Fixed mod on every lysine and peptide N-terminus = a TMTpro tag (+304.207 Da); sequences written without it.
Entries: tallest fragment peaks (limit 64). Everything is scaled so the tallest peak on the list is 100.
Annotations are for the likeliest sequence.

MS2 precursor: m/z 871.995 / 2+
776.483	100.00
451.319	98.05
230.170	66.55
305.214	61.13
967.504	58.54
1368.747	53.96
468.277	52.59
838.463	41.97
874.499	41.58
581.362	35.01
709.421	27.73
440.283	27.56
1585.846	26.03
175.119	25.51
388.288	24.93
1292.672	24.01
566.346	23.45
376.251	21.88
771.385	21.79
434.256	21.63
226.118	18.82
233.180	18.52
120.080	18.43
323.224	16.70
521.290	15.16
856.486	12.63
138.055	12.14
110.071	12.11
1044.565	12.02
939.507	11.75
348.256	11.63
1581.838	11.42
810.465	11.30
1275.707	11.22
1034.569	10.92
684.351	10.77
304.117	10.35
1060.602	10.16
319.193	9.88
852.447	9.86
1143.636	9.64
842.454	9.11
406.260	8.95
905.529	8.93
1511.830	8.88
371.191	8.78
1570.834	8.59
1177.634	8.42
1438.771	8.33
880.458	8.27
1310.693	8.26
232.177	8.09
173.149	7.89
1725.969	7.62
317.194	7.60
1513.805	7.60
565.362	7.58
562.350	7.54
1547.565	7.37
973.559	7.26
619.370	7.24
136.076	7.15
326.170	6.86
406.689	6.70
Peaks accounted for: {"451.32": "y1", "566.35": "y2", "776.48": "y4", "905.53": "y5", "1034.57": "y6", "1275.71": "y8", "468.28": "b1", "581.36": "b2", "709.42": "b3", "838.46": "b4", "967.50": "b5", "1177.63": "b7", "1292.67": "b8", "440.28": "a1", "810.47": "a4", "939.51": "a5", "326.17": "PLD internal", "371.19": "LQE internal", "136.08": "Imm-Y", "305.21": "whole tag"}
Peptide: YLQEEPLDK (prob. 0.99)
Mods: only the fixed ones; Formula: C67[13C]14H129N13[15N]4O24; Calculated monoisotopic mass: 1741.9747 Da; Intensity explained: 49%; Bond coverage: 7 of 8; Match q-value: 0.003; Source protein: Laminin subunit alpha-5 (Lama5, Q61001); Residues: 1393-1401; Organism: Mus musculus; Order taken from the database: P6-L7

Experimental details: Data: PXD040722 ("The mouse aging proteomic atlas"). The material is from Mus musculus. Sample details: strain: C57BL/6J; genotype: wild type; mixed in run: ages 6, 15, 24 and 30 months. The protein sample was treated with trypsin for digestion. Spectra were acquired on Orbitrap Fusion Lumos.